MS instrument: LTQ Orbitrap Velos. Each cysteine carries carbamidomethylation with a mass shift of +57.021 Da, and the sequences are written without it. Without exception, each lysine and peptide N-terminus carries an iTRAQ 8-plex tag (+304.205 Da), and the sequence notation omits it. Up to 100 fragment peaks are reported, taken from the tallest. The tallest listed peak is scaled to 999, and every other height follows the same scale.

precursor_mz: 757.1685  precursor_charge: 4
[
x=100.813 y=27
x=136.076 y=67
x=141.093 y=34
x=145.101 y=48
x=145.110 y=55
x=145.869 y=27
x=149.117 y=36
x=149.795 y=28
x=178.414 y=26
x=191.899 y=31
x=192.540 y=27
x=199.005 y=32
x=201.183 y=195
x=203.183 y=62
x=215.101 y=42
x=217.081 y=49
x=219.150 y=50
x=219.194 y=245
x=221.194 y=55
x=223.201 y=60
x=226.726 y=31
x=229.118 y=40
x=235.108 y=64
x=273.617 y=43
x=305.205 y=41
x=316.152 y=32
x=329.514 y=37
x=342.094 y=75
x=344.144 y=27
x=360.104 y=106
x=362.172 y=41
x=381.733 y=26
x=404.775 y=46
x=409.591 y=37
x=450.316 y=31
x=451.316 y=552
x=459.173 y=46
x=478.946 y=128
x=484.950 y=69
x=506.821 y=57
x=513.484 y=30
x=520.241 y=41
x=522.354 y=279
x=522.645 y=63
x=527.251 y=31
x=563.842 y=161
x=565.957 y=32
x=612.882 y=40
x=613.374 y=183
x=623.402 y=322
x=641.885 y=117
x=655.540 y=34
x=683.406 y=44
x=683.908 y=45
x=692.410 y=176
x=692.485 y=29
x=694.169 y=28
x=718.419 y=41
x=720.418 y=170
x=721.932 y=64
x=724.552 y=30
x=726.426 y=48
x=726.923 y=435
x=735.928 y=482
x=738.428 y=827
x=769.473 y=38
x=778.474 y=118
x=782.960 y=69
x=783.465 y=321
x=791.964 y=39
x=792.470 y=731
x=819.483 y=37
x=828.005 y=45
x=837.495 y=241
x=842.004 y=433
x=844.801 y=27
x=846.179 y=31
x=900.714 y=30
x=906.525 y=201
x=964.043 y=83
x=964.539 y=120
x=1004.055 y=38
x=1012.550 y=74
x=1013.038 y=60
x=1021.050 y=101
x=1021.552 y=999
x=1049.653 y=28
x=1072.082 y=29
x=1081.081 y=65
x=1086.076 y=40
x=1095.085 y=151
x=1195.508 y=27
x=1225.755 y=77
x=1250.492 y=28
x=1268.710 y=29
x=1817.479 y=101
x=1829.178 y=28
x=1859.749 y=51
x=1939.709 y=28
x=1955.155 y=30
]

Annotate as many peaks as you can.
215.101 is VD internal, 217.081 is DT internal, 229.118 is VE internal, 316.152 is VDT internal, 342.094 is EDD-H2O internal, 344.144 is VED internal, 360.104 is EDD internal, 362.172 is DFV internal, 404.775 is b2++, 451.316 is y1+, 459.173 is VEDD internal, 506.821 is b4++, 522.354 is y2+, 563.842 is b5++, 613.374 is b6++, 623.402 is y3+, 641.885 is b7++, 683.406 is b8-H2O++, 683.908 is b8-H2O++ M+1, 692.410 is b8++, 720.418 is y4-H2O+, 726.923 is b9-H2O++, 735.928 is b9++, 738.428 is y4+, 783.465 is b10-H2O++, 792.470 is b10++, 819.483 is y5-H2O+, 837.495 is y5+, 842.004 is b11++, 906.525 is b12++, 964.043 is b13++, 964.539 is b13++ M+1, 1012.550 is b14-H2O++, 1013.038 is b14-NH3++, 1021.552 is b14++, 1086.076 is b15-H2O++, 1095.085 is b15++, 1225.755 is b6+

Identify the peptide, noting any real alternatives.
#1 AKGFNVGTSLVEDDFVDTAK, near certain, 99%

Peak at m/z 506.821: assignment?
That peak, m/z 506.821, is b4++: the first 4 residues (AKGF), charge 2+.

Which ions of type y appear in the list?
y1, y2, y3, y4 and y5.

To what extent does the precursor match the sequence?
Calculation gives m/z 757.1707, hence an error of -2.9 ppm.

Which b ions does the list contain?
b2, b4, b5, b6, b7, b8, b9, b10, b11, b12, b13, b14 and b15.